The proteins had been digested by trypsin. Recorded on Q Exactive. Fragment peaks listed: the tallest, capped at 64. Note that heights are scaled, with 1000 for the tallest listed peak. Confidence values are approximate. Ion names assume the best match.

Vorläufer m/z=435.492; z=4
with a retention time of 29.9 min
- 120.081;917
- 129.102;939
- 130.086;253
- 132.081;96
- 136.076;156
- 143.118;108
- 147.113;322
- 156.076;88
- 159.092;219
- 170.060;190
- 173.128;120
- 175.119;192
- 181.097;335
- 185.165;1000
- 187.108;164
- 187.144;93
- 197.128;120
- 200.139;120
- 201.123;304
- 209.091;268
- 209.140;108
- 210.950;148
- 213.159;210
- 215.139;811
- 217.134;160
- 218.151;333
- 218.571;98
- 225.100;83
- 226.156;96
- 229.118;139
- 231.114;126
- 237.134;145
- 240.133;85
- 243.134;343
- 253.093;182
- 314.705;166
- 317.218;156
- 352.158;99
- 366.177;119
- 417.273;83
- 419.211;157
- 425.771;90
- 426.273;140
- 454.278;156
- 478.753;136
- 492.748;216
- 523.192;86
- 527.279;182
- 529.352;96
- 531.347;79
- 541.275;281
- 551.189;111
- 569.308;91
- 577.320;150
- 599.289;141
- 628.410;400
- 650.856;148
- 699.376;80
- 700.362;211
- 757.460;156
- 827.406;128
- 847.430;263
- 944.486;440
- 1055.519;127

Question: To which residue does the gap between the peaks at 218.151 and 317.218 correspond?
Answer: The residue mass of valine (V) is 99.068, which matches the gap of 99.067.

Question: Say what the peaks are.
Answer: 147.113 y1, 218.151 y2, 317.218 y3, 454.278 y4, 569.308 y5, 577.320 y10 2+, 650.856 y11 2+, 699.376 y12 2+, 213.159 b2, 129.102 y1-H2O, 130.086 y1-NH3, 200.139 y2-H2O, 201.123 y2-NH3, 185.165 a2, 366.177 IDH internal, 120.081 Imm-F

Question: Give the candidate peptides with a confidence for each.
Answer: VIEPFSRVEIDHVAK (high)